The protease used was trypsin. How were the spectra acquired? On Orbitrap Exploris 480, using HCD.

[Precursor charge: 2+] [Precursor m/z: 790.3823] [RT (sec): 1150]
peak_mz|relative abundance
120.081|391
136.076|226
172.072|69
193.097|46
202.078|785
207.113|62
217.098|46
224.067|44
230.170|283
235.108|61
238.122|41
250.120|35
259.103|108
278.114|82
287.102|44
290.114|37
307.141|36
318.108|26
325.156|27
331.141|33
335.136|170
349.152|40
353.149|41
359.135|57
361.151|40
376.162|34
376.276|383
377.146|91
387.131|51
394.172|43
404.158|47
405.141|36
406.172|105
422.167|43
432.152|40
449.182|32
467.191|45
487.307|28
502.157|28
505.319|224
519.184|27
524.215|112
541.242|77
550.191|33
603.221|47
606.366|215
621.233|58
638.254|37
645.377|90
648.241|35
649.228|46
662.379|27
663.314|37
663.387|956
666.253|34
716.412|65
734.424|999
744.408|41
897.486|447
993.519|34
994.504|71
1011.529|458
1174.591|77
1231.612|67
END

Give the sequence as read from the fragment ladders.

The 2+ precursor at m/z 790.3823 corresponds to a neutral mass of 1578.750 Da.

For the y series, read from the C-terminus and start from water plus a proton (19.018):
y1 376.276: +357.258 = K(+229.16)
y2 505.319: +129.043 = E
y3 606.366: +101.047 = T
y4 663.387: +57.021 = G
y5 734.424: +71.037 = A
y6 897.486: +163.062 = Y
y7 1011.529: +114.043 = N
y8 1174.591: +163.062 = Y
y9 1231.612: +57.021 = G
From the final y ion to the full peptide (MH+): 348.15 = an unresolved gap

In the b series, reading runs from the N-terminus and begins at a proton (1.007):
b2 235.108: +234.101 = possibly A + Y, or F + S, or H + P
b3 349.152: +114.044 = N
b4 406.172: +57.020 = G

That gives [gap 234.101]NGYNYAGTEK[TMT6plex]; these steps do not settle the rest.

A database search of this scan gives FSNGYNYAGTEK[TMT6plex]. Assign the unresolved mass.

FS weighs 234.100, for the gap of 234.101.
The peptide's calculated mass is 1578.752 Da.

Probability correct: 0.99
Identified fragments: 120.081 (imm. F) | 136.076 (imm. Y) | 172.072 (NG internal) | 207.113 (a2) | 217.098 (b2-H2O) | 230.170 (cleaved tag) | 235.108 (b2) | 250.120 (YN-CO internal) | 259.103 (SNG internal) | 278.114 (YN internal) | 331.141 (b3-H2O) | 335.136 (NGY internal) | 349.152 (b3) | 376.276 (y1) | 406.172 (b4) | 422.167 (SNGY internal) | 487.307 (y2-H2O) | 505.319 (y2) | 606.366 (y3) | 645.377 (y4-H2O) | 663.387 (y4) | 666.253 (b6-NH3) | 716.412 (y5-H2O) | 734.424 (y5) | 897.486 (y6) | 993.519 (y7-H2O) | 994.504 (y7-NH3) | 1011.529 (y7) | 1174.591 (y8) | 1231.612 (y9)